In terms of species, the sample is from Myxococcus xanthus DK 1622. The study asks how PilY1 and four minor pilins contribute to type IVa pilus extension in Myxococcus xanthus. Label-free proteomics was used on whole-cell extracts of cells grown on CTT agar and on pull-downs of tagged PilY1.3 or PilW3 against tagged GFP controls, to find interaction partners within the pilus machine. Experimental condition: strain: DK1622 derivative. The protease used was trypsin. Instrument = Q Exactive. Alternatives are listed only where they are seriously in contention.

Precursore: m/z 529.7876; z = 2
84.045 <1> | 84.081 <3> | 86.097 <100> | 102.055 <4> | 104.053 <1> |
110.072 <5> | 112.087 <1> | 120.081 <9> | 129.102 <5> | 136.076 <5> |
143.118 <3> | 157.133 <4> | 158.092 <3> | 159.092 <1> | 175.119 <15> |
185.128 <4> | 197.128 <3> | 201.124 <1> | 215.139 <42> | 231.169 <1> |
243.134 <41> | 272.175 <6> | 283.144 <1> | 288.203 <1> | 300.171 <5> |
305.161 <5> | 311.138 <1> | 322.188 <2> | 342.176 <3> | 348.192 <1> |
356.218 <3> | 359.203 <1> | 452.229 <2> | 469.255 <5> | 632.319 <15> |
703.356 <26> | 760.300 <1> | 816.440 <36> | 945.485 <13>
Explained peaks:
y1+: 175.119
y2+: 322.188
y3+: 469.255
y4+: 632.319
y5+: 703.356
y6+: 816.440
y7+: 945.485
b2+: 243.134
b3+: 356.218
y1-NH3+: 158.092
y2-NH3+: 305.161
y3-NH3+: 452.229
a2+: 215.139
int. IA-CO: 157.133
int. IA: 185.128
int. YF-CO: 283.144
int. YF: 311.138
int. IAY: 348.192
imm(E-H2O): 84.045
imm(L/I): 86.097
imm(E): 102.055
imm(R-NH3): 112.087
imm(F): 120.081
imm(Y): 136.076
Proposed peptide: IEIAYFFR
Est. probability: 99%
Alternatives: none
Modified residues: none; Formula: C53H75N11O12; Calculated mass: 1057.5597 Da; Error: +0.9 ppm; Matched intensity: 90%; Bonds covered: 7 of 7; From protein: Nucleoside diphosphate kinase (ndk, Q1D6I7); Residues: 127-134; Neutral mass: 1057.561 Da